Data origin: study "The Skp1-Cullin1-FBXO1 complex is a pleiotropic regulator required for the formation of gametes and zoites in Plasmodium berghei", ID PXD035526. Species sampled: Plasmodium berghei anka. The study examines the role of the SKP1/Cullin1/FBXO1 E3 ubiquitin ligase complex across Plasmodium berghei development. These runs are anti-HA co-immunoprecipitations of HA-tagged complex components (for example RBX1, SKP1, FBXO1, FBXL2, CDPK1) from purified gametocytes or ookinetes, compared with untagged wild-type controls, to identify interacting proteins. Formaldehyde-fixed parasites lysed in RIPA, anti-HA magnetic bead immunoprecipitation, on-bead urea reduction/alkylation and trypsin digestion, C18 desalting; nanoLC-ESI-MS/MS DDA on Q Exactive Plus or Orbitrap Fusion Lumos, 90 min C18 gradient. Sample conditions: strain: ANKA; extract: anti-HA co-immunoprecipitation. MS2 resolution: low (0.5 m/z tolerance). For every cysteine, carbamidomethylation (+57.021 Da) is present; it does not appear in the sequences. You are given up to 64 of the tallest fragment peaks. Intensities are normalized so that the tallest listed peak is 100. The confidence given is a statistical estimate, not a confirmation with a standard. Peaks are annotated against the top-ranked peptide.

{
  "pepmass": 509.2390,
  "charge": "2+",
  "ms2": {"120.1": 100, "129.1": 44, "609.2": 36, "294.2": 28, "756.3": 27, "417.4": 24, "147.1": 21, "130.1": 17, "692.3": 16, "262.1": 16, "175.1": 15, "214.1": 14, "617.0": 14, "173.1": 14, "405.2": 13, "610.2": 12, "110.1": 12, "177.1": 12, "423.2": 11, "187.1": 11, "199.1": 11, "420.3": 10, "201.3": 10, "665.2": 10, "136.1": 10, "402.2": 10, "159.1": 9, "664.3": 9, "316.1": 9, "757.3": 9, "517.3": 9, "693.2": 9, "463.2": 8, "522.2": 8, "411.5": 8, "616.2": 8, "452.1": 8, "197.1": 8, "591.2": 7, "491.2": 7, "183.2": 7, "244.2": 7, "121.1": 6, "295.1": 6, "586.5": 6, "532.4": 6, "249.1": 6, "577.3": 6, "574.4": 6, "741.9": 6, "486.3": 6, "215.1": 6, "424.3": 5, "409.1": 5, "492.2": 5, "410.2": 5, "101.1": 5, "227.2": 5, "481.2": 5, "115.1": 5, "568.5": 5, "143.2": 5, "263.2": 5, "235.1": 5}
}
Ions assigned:
- y1, 147.1
- y2, 294.2
- y3, 423.2
- y4, 522.2
- y5, 609.2
- y6, 756.3
- y7^2, 452.1
- b2, 115.1
- b3, 262.1
- b4, 409.1
- y1-H2O, 129.1
- y3-H2O, 405.2
- y5-H2O, 591.2
- b3-H2O, 244.2
- b6-H2O, 577.3
- F immonium, 120.1
- y5+i, 610.2
- y6+i, 757.3
Candidate peptides:
1. GGFM(+15.99)SVEFK 0.99
PTMs: oxidation on M4 | Precursor mass error: -0.3 ppm | Bond coverage: 7 of 8 | Measured neutral mass: 1016.463 Da | Order taken from the database: none